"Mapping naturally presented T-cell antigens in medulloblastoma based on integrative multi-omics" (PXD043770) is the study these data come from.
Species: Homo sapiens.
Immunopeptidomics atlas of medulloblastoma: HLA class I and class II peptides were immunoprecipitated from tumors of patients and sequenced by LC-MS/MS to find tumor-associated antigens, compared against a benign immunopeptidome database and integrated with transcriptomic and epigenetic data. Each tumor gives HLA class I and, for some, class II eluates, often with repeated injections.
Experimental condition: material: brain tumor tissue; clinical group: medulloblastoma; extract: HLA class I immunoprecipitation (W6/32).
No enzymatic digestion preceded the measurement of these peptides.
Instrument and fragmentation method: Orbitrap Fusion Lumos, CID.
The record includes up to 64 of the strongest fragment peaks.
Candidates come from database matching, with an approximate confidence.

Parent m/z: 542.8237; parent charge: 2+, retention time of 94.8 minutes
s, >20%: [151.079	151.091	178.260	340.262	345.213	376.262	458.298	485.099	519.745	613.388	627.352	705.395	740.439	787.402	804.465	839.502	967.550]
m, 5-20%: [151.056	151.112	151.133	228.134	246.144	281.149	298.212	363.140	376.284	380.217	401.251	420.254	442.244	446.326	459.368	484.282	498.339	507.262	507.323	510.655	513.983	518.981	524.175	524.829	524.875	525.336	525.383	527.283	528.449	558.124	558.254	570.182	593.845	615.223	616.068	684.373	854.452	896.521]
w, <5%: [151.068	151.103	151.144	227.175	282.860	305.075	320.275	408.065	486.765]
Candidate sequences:
1. ILVDWLVQV (confidence 99%)
Mods: none | Elemental formula: C53H85N11O13 | Matched intensity: 23% | Cleavages seen: 5 of 8 | Organism: Homo sapiens | Neutral mass: 1083.633 Da | Order taken from the database: V3-W5
Peaks accounted for: b2 = 227.175; y2-H2O = 228.134; y2 = 246.144; y3 = 345.213; y4 = 458.298; b5 = 627.352; b6 = 740.439; b7 = 839.502; b8 = 967.550
Likely interfering peptide: ALLPYFVYV (2+), giving y2 = 281.149; b3 = 298.212; y3 = 380.217; y4 = 527.283; b6 = 705.395; y6 = 787.402; b7 = 804.465